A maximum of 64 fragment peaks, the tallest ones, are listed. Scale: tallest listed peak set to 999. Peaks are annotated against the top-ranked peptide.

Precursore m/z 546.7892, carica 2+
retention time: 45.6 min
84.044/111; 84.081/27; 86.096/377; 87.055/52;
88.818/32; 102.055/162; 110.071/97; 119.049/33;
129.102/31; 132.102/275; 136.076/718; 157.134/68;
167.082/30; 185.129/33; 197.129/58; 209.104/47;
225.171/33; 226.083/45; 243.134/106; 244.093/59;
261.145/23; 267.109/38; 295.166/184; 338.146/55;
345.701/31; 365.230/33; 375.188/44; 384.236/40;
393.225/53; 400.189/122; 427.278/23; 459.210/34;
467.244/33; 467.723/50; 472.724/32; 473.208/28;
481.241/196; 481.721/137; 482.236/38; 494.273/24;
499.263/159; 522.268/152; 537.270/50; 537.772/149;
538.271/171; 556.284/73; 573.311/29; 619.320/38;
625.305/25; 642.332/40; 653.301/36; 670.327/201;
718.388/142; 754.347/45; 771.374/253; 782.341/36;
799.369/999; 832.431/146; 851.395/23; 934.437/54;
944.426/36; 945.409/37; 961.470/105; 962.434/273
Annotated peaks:
132.10 → y1 +L
261.15 → y2 +E
375.19 → y3 +N
185.13 → b2 +AL
393.23 → b4 +AH
522.27 → b5 +E
619.32 → b6 +P
718.39 → b7 +V
832.43 → b8 +N
961.47 → b9 +E
481.24 → b9 2+
243.13 → y2-H2O
472.72 → b9-NH3 2+
157.13 → a2
365.23 → a4
494.27 → a5
538.27 → precursor-NH3 2+
338.15 → int AHE
84.04 → imm E-H2O
86.10 → imm L/I
87.06 → imm N
102.06 → imm E
110.07 → imm H
Call: ALAHEPVNEL
ID confidence: firm, 99%
Close rivals: nothing close
Backbone bonds with an ion: 7 of 9
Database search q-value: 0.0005
Protein match: Tetratricopeptide repeat protein 21B (TTC21B, Q7Z4L5)
Order not fixed by the main ion series: A1-L2, A3-H4
Probable co-eluting peptide: RLNDGNEYL [z=2] - y2 295.17, b3 384.24, b4 499.26, b5 556.28, b6 670.33, b7 799.37, b8 962.43

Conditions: Taxonomy: Homo sapiens. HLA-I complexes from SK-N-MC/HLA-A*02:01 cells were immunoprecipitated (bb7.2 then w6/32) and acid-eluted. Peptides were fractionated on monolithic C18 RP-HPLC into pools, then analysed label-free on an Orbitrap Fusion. Data were acquired on peptides that had not been treated with a protease. The instrument was Orbitrap Fusion, and the fragmentation method was HCD.